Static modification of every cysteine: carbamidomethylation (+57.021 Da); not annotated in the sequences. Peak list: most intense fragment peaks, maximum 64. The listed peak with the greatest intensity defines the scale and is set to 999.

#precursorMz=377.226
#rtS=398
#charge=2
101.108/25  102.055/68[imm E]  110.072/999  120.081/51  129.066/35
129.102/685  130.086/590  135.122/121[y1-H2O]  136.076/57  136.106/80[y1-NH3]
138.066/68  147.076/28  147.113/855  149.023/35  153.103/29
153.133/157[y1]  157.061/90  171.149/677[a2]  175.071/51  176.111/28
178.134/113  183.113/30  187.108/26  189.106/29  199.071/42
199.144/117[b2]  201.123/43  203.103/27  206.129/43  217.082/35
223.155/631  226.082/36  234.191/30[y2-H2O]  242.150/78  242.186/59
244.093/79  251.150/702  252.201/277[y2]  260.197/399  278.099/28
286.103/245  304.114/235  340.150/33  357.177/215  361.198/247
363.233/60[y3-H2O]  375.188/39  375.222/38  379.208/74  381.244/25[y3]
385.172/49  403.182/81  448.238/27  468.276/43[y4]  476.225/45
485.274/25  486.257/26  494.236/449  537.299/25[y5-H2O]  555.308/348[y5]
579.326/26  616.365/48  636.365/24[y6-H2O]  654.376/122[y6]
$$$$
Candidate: VVSSEVK[Label:13C(6)]
Match confidence: very high
Competing matches: n/a
PTMs: a heavy SILAC label on K7 | Monoisotopic mass: 752.4375 Da | Bond coverage: 6 of 6 | From protein: Keratin, type I cytoskeletal 20 (Krt20, Q9D312) | Organism: Mus musculus | Precursor neutral mass: 752.437 Da

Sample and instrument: Biological source: Mus musculus. Experimental condition: treatment: germ-free. Proteins were digested with trypsin. Which fragmentation method? HCD.